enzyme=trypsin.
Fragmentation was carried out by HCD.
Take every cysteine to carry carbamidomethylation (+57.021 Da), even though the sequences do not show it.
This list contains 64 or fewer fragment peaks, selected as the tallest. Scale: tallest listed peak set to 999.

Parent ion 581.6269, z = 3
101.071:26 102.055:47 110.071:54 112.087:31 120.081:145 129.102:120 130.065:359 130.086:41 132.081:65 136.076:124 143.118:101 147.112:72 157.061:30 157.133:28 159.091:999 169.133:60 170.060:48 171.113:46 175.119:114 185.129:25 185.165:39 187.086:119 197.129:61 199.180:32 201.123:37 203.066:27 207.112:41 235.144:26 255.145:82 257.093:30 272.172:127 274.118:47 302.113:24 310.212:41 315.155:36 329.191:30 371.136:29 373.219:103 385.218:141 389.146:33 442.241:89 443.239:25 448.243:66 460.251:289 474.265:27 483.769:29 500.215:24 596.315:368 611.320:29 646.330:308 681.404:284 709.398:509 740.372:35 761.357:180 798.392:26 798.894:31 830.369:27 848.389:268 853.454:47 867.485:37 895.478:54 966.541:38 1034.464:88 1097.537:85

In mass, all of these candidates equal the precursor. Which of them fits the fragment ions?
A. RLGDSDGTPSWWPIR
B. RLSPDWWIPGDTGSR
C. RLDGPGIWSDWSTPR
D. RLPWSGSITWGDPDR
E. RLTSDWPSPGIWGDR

RLDGPGIWSDWSTPR, listed as C. Matching the b and y ions to the spectrum gives 2 for A, 1 for B, 15 for C, 1 for D and 3 for E.

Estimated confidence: almost certain, 99%
Identified fragments: 112.087 -> immonium R-NH3 | 143.118 -> GI-CO internal | 159.091 -> immonium W | 171.113 -> GI internal | 175.119 -> y1 | 203.066 -> SD internal | 255.145 -> y2-NH3 | 272.172 -> y2 | 274.118 -> WS internal | 302.113 -> DW internal | 315.155 -> y5-NH3++ | 371.136 -> WSD-H2O internal | 373.219 -> y3 | 385.218 -> b3 | 389.146 -> WSD internal | 442.241 -> b4 | 448.243 -> b8++ | 460.251 -> y4 | 596.315 -> b6 | 646.330 -> y5 | 681.404 -> a7 | 709.398 -> b7 | 761.357 -> y6 | 848.389 -> y7 | 867.485 -> a8 | 895.478 -> b8 | 1034.464 -> y8 | 1097.537 -> b10